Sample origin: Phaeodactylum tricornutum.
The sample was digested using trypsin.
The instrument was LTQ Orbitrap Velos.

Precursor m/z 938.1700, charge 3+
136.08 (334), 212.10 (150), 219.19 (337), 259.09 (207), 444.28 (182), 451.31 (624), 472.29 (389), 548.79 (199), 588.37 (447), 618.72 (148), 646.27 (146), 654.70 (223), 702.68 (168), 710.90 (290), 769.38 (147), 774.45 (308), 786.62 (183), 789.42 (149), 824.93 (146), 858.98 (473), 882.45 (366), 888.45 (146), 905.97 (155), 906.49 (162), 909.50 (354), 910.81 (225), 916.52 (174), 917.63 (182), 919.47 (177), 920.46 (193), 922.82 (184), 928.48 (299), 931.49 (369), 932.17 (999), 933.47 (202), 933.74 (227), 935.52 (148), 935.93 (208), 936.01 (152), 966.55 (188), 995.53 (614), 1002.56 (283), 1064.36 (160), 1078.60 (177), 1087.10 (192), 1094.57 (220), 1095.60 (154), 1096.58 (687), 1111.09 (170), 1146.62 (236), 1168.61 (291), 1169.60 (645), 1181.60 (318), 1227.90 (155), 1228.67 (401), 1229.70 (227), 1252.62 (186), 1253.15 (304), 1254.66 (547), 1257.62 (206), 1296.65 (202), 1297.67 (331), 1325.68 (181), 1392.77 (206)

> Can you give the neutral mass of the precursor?
With 1.00728 as the proton mass, (m/z − 1.00728) × 3 = 2811.488 Da.

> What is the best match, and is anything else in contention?
(itraq8)-GYDEIITPNIYNLDLWHK(itraq8)
Confidence: 0.99

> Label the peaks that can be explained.
451.31  y1 +K(itraq8)
588.37  y2 +H
774.45  y3 +W
444.28  y4²⁺ +L
1002.56  y5 +D
1229.70  y7 +NL
1392.77  y8 +Y
858.98  y11²⁺ +PNI
909.50  y12²⁺ +T
1087.10  y15²⁺ +EII
769.38  b4
882.45  b5 +I
995.53  b6 +I
1096.58  b7 +T
1181.60  b17²⁺
1078.60  y15-NH3²⁺
932.17  precursor-H2O³⁺
136.08  Imm-Y

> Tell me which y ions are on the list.
y1, y2, y3, y4, y5, y7, y8, y11, y12 and y15.

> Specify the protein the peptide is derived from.
threonine--tRNA ligase (PTTT1_LOCUS45069, A0A8J9SDB7), residues 51 to 68.

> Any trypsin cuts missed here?
None were missed.

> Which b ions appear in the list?
b4, b5, b6, b7 and b17.